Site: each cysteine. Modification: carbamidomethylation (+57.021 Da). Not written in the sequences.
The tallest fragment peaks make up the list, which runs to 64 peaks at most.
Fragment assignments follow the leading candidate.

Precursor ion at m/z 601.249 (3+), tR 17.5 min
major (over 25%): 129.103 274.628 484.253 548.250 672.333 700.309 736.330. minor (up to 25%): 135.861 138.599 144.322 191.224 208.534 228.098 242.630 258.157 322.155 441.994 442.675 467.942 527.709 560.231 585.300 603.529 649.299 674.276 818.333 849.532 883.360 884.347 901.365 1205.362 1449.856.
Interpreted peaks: 322.155 -> y2, 548.250 -> y4, 274.628 -> y4²⁺, 649.299 -> y5, 736.330 -> y6, 883.360 -> y7, 560.231 -> b5, 674.276 -> b6, 818.333 -> b8, 258.157 -> y2-CH4SO, 484.253 -> y4-CH4SO, 242.630 -> y4-CH4SO²⁺, 585.300 -> y5-CH4SO, 672.333 -> y6-CH4SO, 901.365 -> b9-H2O
Suggested sequence: KNDSDNSGTM[Oxidation]STPEM[Oxidation]R
Reliability: near certain, 99%
Modifications: oxidation on M10 and oxidation on M15
Molecular formula: C67H112N22O32S2
Share of listed intensity explained: 69%

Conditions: Origin (species): Sparus aurata. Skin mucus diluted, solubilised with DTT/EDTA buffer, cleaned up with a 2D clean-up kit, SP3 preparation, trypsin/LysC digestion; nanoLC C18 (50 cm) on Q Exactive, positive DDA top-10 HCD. Conditions of this sample: material: skin mucus; treatment: hypoxia. The digestion used trypsin. These spectra were measured on Q Exactive.